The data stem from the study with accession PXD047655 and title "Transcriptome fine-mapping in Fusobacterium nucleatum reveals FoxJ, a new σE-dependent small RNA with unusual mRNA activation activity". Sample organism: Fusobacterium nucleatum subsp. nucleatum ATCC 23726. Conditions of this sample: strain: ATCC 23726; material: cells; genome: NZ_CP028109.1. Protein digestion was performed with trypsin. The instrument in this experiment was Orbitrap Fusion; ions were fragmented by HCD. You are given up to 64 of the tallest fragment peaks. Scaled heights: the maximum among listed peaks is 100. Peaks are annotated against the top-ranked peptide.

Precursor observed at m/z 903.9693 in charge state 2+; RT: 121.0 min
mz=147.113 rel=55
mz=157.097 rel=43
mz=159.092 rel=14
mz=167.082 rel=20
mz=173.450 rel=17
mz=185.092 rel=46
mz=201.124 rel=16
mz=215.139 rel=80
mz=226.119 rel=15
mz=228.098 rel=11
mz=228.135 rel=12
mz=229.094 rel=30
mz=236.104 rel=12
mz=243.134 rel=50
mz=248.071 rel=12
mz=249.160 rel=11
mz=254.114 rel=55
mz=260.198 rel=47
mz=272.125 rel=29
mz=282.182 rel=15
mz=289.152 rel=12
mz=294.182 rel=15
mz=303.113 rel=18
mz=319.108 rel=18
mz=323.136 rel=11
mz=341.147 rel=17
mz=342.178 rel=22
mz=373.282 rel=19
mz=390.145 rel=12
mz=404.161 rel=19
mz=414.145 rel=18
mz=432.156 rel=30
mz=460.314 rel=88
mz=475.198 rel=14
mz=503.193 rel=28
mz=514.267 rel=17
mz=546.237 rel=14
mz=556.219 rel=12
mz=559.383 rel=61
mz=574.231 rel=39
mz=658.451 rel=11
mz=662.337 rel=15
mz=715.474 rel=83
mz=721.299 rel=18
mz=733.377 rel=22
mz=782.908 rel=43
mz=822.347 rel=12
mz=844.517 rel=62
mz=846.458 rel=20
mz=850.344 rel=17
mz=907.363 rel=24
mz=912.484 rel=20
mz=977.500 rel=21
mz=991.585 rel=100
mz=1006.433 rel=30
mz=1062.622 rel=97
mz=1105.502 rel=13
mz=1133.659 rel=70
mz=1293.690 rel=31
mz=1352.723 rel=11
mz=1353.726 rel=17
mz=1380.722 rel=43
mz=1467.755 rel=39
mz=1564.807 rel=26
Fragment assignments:
m/z 147.113: y1+
m/z 260.198: y2+
m/z 373.282: y3+
m/z 460.314: y4+
m/z 559.383: y5+
m/z 658.451: y6+
m/z 715.474: y7+
m/z 844.517: y8+
m/z 991.585: y9+
m/z 1062.622: y10+
m/z 1133.659: y11+
m/z 1293.690: y12+
m/z 1380.722: y13+
m/z 1467.755: y14+
m/z 1564.807: y15+
m/z 782.908: y15++
m/z 243.134: b2+
m/z 215.139: a2+
m/z 157.097: int GV
m/z 167.082: int PS-H2O
m/z 185.092: int PS
m/z 201.124: int SL
m/z 248.071: int SC[+57.0215]
m/z 254.114: int PSS-H2O
m/z 272.125: int PSS
m/z 303.113: int C[+57.0215]AA
m/z 319.108: int SC[+57.0215]A
m/z 390.145: int SC[+57.0215]AA
m/z 432.156: int PSSC[+57.0215]
m/z 503.193: int PSSC[+57.0215]A
m/z 574.231: int PSSC[+57.0215]AA
Candidates:
1. IEPSSC[+57.0215]AAFEGVVSLLK (99%)
Elemental formula: C80H131N19O26S
Mass error: +0.4 ppm
Bond coverage: 15 of 16
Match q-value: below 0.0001
Order not fixed by the main ion series: I1-E2